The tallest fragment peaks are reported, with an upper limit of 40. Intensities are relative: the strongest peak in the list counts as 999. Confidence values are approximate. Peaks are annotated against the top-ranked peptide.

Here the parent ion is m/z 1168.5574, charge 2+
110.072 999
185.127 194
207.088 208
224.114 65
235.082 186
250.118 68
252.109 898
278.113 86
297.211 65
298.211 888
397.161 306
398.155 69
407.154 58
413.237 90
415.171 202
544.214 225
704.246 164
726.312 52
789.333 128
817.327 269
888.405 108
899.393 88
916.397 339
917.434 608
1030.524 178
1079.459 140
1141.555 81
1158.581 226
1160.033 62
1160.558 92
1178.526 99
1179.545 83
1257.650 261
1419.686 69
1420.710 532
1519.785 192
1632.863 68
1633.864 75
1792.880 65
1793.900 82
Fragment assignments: 185.127: y1 +R[Label:13C(6)15N(4)], 298.211: y2 +L, 413.237: y3 +D, 917.434: y7, 1030.524: y8 +L, 1158.581: y9 +Q, 1257.650: y10 +V, 1420.710: y11 +Y, 1519.785: y12 +V, 1632.863: y13 +L, 1792.880: y14 +C[Carbamidomethyl], 252.109: b2 +HN, 415.171: b3 +Y, 544.214: b4 +E, 704.246: b5 +C[Carbamidomethyl], 817.327: b6 +L, 916.397: b7 +V, 1079.459: b8 +Y, 1178.526: b9 +V, 1141.555: y9-NH3, 235.082: b2-NH3, 397.161: b3-H2O, 224.114: a2, 789.333: a6, 888.405: a7, 1160.033: prec-NH3 2+, 250.118: internal NY-CO, 278.113: internal NY, 407.154: internal NYE, 110.072: imm(H), 1633.864: y13 iso1
Top hit: HNYEC[Carbamidomethyl]LVYVQLPFMEDLR[Label:13C(6)15N(4)] (confident, 99%)
PTMs: carbamidomethylation on C5 and a heavy SILAC label on R18; Formula: C99[13C]6H156N22[15N]4O30S2; Monoisotopic mass: 2335.1005 Da; Precursor error: -0.1 ppm; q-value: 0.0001; From protein: X-ray repair cross-complementing protein 5 (XRCC5, P13010); Position in protein: 414-431; Organism: Homo sapiens; Order not shown by the fragments: H1-N2, P12-E15

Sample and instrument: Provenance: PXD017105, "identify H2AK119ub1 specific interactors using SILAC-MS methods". Organism(s): Homo sapiens. The sample: strain: HEK293T; material: nuclear extract pull-down; extract: mononucleosome pull-down, in-gel digest; bait: H2AK119ub1 mononucleosome and unmodified H2A mononucleosome mixed. Peptides were produced with trypsin as the protease. Setup: Q Exactive, HCD.